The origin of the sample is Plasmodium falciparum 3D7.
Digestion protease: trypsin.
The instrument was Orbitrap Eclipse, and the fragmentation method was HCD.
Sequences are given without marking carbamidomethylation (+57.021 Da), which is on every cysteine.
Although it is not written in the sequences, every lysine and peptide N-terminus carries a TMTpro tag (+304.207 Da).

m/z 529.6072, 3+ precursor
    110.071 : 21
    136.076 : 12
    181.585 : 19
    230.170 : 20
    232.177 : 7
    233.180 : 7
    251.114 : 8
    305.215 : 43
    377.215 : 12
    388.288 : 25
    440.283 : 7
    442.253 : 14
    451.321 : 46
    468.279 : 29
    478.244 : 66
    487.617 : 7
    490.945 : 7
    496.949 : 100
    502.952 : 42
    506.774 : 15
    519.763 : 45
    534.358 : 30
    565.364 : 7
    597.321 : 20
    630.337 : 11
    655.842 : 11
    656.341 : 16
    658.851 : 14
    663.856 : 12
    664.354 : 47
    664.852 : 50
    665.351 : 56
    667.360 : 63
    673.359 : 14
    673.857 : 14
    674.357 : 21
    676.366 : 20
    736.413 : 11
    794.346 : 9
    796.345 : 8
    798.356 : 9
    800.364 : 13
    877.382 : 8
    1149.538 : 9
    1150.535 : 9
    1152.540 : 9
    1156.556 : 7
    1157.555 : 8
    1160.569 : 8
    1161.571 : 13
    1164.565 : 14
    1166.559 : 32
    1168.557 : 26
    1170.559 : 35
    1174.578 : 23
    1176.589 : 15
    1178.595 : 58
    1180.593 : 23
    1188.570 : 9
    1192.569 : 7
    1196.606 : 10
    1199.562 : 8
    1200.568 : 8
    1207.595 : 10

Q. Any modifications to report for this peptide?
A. Yes. The peptide carries the following: phosphorylation on T6.

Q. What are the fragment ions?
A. [(136.08, "Imm-Y"), (305.22, "intact tag"), (377.22, "b3++"), (440.28, "a1"), (451.32, "y1"), (468.28, "b1"), (478.24, "b5++"), (496.95, "parent-H3PO4+++"), (519.76, "b6-H3PO4++"), (534.36, "y2-H3PO4"), (597.32, "b2"), (736.41, "y4-H3PO4")]

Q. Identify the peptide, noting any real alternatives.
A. YERSDT(ph)K 98%